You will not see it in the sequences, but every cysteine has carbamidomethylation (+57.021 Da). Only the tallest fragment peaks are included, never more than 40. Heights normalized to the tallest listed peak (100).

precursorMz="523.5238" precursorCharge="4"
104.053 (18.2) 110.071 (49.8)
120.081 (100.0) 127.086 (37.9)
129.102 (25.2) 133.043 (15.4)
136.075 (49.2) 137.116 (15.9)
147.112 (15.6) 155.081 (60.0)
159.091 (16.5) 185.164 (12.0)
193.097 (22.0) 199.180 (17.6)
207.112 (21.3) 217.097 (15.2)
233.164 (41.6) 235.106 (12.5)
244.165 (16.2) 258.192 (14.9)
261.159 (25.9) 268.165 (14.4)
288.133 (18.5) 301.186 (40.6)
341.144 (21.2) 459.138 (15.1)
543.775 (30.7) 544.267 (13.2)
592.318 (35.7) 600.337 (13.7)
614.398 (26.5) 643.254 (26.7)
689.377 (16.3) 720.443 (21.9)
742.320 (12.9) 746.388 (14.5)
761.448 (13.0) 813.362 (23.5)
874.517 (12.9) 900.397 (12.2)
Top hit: GPLGKPGLPGMPGADGPPGHPGK 0.90
Modified residues: none
Chemical formula: C93H147N27O26S
Calculated mass: 2090.0731 Da
Error: -3.4 ppm
Matched intensity: 42%
Bonds covered: 10 of 22
From protein: Collagen alpha-1(V) chain (COL5A1, P20908)
Residues: 745-767
Species: Homo sapiens
Neutral mass: 2090.066 Da
Fragment ions:
104.053 (18.2)(imm(M)) 110.071 (49.8)(imm(H))
120.081 (100.0)(none) 127.086 (37.9)(a2+)
129.102 (25.2)(y1-H2O+) 133.043 (15.4)(none)
136.075 (49.2)(none) 137.116 (15.9)(none)
147.112 (15.6)(y1+) 155.081 (60.0)(b2+)
159.091 (16.5)(none) 185.164 (12.0)(none)
193.097 (22.0)(none) 199.180 (17.6)(none)
207.112 (21.3)(none) 217.097 (15.2)(none)
233.164 (41.6)(none) 235.106 (12.5)(none)
244.165 (16.2)(none) 258.192 (14.9)(none)
261.159 (25.9)(none) 268.165 (14.4)(b3+)
288.133 (18.5)(none) 301.186 (40.6)(y3+)
341.144 (21.2)(int(PGAD)) 459.138 (15.1)(none)
543.775 (30.7)(y12++) 544.267 (13.2)(none)
592.318 (35.7)(y6+) 600.337 (13.7)(none)
614.398 (26.5)(none) 643.254 (26.7)(none)
689.377 (16.3)(y7+) 720.443 (21.9)(b8+)
742.320 (12.9)(none) 746.388 (14.5)(y8+)
761.448 (13.0)(none) 813.362 (23.5)(none)
874.517 (12.9)(b10+) 900.397 (12.2)(none)

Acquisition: The sample derives from Homo sapiens. Sample conditions: material: cultured cells; method: SILAC triplex (light, medium, heavy), Q Exactive HCD DDA; mixed cell types: embryonic stem cells, embryonic stem cell-derived MSC, bone marrow-derived MSC; extract: nuclear protein fraction; fraction: 12. Proteins were digested with trypsin. These are HCD spectra.